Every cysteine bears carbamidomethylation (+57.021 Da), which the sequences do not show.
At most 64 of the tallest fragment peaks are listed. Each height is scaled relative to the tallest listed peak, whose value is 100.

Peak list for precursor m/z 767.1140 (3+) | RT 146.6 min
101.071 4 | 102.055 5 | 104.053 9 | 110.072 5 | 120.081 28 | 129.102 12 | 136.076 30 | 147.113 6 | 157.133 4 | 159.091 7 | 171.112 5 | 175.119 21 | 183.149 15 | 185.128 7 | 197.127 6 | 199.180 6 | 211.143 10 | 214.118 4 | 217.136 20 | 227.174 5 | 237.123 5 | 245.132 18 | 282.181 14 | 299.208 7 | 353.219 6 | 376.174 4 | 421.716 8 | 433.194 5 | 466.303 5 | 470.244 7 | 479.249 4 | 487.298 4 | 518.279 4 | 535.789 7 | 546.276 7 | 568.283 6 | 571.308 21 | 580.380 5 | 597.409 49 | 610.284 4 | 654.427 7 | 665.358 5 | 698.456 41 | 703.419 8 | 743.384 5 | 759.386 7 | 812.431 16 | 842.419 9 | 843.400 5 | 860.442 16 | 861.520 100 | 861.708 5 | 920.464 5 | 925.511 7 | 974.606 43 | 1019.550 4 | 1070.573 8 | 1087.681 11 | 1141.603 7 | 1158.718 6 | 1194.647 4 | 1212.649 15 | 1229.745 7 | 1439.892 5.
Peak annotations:
175.119	y1 +R
597.409	y5
299.208	y5 2+
698.456	y6 +T
861.520	y7 +Y
974.606	y8 +L
1087.681	y9 +L
1158.718	y10 +A
1229.745	y11 +A
1439.892	y13 +PI
245.132	b2 +ML
376.174	b3 +M
433.194	b4 +G
546.276	b5 +I
759.386	b7 +NV
860.442	b8 +T
1070.573	b10 +PI
1141.603	b11 +A
1212.649	b12 +A
580.380	y5-NH3
842.419	b8-H2O
843.400	b8-NH3
1194.647	b12-H2O
217.136	a2
157.133	internal-IA-CO
171.112	internal-GI
183.149	internal-PI-CO
185.128	internal-IA
197.127	internal-PV
199.180	internal-LL-CO
211.143	internal-PI
214.118	internal-NV
227.174	internal-LL
282.181	internal-PIA
353.219	internal-PIAA
466.303	internal-PIAAL
104.053	imm M
136.076	imm Y
Rank 1: MLMGINVTPIAALLYTPVLIR 99%
PTMs: none | Intensity explained: 73% | Protein: Protein unc-93 homolog B1 (Unc93b1, Q8VCW4) | Organism: Mus musculus | Neutral mass: 2298.320 Da | Residues whose order the peaks leave open: M1-L2, N6-V7, P9-I10, P17-I20

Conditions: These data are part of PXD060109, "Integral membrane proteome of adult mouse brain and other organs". The analysed material came from Mus musculus. Sample conditions: genotype: wild type; material: intestine; extract: integral membrane fraction (carbonate-extracted); time: adult. Digestion protease: trypsin.